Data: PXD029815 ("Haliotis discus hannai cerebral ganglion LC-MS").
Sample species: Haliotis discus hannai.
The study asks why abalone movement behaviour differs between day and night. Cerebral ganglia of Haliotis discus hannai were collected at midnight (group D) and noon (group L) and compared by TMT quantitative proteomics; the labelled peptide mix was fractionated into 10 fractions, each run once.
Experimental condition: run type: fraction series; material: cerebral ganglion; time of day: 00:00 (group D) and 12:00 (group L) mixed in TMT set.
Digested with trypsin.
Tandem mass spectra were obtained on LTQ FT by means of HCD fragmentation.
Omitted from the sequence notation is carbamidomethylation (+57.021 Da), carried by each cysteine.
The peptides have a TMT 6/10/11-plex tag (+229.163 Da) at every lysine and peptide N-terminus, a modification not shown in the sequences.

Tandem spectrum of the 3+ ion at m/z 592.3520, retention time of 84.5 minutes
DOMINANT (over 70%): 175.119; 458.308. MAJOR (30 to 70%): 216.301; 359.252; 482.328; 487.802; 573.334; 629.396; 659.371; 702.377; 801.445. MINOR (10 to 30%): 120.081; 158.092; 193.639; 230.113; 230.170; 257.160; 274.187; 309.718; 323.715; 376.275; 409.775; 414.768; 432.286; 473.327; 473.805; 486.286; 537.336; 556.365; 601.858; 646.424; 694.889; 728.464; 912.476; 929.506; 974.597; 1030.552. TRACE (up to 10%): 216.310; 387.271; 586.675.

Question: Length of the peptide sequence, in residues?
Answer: Number of residues: 13.

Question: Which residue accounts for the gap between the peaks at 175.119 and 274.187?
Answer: That is a gap of 99.068, so it matches valine (V) (residue mass 99.068).

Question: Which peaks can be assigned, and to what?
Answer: y1 +R = 175.119, y2 +V = 274.187, y3 +L = 387.271, y4 +A = 458.308, y5 +D = 573.334, y6 +E = 702.377, y7 +V = 801.445, y8 +Q = 929.506, y9 +T = 1030.552, b1^2 +R = 193.639, b3 +LF = 646.424, b3^2 = 323.715, b6 +VTQ = 974.597, b6^2 = 487.802, b7^2 +V = 537.336, b8^2 +E = 601.858, b9^2 +D = 659.371, b10^2 +A = 694.889, y1-NH3 = 158.092, y2-NH3 = 257.160, y8-NH3 = 912.476, b2-NH3 = 482.328, b3-NH3 = 629.396, b4-NH3 = 728.464, b5-H2O^2 = 414.768, prec-NH3^3 = 586.675, internal TQ = 230.113, imm F = 120.081, whole tag = 230.170

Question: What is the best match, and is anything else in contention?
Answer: RLFVTQVEDALVR, 99%